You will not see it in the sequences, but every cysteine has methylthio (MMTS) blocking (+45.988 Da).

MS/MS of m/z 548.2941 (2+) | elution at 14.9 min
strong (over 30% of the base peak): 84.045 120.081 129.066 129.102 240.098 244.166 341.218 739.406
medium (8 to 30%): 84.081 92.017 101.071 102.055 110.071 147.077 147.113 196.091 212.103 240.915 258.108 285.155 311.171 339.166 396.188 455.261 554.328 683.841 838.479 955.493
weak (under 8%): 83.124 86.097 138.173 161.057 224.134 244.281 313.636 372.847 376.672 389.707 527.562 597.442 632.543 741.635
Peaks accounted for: Imm-E-H2O at 84.045, Imm-K-NH3 at 84.081, Imm-Q at 101.071, a1 at 102.055, y1-H2O at 129.102, y1 at 147.113, int(NP) at 212.103, b2-H2O at 240.098, y2 at 244.166, b2 at 258.108, int(QVG) at 285.155, int(VNP) at 311.171, b3-H2O at 339.166, y3 at 341.218, b4-H2O at 396.188, y4 at 455.261, y5 at 554.328, y7 at 739.406, y8 at 838.479
Possible peptides:
  EQVGQVNPPK 99%
Theoretical neutral mass: 1094.5720 Da
Share of listed intensity explained: 62%
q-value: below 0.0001
Protein: Myosin heavy chain, muscle-like isoform X2 (LOC103524328, A0A3Q0JLG5)
Position in protein: 76-85
Organism: Diaphorina citri
Precursor neutral mass: 1094.574 Da
Order not fixed by the main ion series: E1-Q2, G4-Q5

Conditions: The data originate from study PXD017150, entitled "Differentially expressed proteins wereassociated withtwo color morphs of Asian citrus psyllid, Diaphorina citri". Derived from Diaphorina citri. Protease used: trypsin. The instrument used was Q Exactive.